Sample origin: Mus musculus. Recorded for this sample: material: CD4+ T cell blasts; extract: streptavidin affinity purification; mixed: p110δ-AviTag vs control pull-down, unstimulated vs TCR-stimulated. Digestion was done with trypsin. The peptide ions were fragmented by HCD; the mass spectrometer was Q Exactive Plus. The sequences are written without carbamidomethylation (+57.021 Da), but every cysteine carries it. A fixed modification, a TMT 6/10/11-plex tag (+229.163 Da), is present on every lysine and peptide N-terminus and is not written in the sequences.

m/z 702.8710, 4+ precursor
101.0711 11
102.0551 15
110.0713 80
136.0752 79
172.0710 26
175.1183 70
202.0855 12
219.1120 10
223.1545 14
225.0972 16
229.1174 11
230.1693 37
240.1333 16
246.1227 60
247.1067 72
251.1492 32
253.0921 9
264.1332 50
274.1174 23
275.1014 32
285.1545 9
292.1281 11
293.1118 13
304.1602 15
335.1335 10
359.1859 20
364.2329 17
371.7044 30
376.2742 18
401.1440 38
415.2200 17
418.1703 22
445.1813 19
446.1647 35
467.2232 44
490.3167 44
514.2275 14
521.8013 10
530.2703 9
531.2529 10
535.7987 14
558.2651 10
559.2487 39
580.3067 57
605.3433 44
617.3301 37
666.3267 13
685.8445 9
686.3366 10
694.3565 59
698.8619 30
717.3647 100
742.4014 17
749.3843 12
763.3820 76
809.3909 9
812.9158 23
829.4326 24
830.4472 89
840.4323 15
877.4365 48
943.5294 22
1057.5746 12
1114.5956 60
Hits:
1) GRWPGSSLYYEVEILSHDNK, firm
Chemical formula: C122[13C]8H196N30[15N]2O37; Mass error: -3.5 ppm; Intensity explained: 33%; Bonds covered: 11 of 19; Protein: Delta(14)-sterol reductase LBR (Lbr, Q3U9G9); Location: 14-33; Neutral mass: 2807.455 Da
Matched peaks: 376.2742 = y1, 490.3167 = y2, 605.3433 = y3, 742.4014 = y4, 371.7044 = y4(2+), 829.4326 = y5, 415.2200 = y5(2+), 535.7987 = b8(2+), 617.3301 = b9(2+), 698.8619 = b10(2+), 763.3820 = b11(2+), 812.9158 = b12(2+), 877.4365 = b13(2+), 102.0551 = immonium E, 110.0713 = immonium H, 136.0752 = immonium Y, 230.1693 = cleaved tag